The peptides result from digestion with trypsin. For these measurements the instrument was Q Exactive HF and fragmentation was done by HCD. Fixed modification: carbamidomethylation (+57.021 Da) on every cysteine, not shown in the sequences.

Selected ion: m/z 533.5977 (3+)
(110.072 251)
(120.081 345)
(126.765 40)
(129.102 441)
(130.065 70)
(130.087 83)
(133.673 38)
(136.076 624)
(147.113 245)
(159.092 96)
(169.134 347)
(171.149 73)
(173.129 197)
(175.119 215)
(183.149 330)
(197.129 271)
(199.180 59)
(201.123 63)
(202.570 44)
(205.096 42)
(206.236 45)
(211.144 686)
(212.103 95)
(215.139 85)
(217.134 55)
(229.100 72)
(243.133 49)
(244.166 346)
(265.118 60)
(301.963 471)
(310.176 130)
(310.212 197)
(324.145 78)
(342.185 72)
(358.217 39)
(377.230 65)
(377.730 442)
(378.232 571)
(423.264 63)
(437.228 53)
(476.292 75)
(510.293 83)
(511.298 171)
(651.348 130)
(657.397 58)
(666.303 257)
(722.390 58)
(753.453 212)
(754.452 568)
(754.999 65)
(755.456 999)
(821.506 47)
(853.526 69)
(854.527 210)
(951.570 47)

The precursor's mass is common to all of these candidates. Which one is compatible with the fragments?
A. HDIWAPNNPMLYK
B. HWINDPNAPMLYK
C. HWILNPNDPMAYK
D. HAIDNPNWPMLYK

(B)
Matched b and y ions stand at 4 for A, 8 for B, 4 for C and 4 for D.

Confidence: high
Assigned peaks:
- Imm-H, 110.07
- y1-H2O, 129.10
- y1-NH3, 130.09
- Imm-Y, 136.08
- y1, 147.11
- Imm-W, 159.09
- y2, 310.18
- b2, 324.15
- y3, 423.26
- b3, 437.23
- y5, 651.35
- b5, 666.30
- y6, 722.39